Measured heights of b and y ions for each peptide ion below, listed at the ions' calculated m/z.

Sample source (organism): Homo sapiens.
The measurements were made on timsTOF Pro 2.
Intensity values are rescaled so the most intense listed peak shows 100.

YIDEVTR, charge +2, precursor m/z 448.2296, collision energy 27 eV
276.167	9	y2
375.235	9	y3
392.182	9	b3
504.278	8	y4
521.224	9	b4
619.305	100	y5
620.293	7	b5
721.340	5	b6
732.389	19	y6

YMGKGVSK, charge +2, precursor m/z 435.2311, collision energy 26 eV
234.145	4	y2
295.111	7	b2
333.213	5	y3
352.133	7	b3
390.235	6	y4
480.228	5	b4
518.330	7	y5
537.249	8	b5
575.351	100	y6
636.317	6	b6
706.392	48	y7
723.349	11	b7

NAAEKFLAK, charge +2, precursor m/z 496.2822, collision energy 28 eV
331.234	40	y3
478.302	91	y4
606.397	43	y5
661.330	45	b6
735.440	100	y6
774.414	18	b7
806.477	79	y7
845.452	9	b8
877.514	50	y8

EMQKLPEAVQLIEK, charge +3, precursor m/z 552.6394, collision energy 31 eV
276.155	20	y2
389.239	29	y3
502.324	32	y4
513.795	54	y9^2
517.244	35	b4
570.337	27	y10^2
577.797	20	b10^2
630.328	55	b5
630.382	100	y5
634.385	34	y11^2
727.381	32	b6
729.451	53	y6
800.488	53	y7
856.423	28	b7
927.460	28	b8
929.530	61	y8
1026.529	20	b9
1026.583	75	y9
1139.667	28	y10
1154.587	19	b10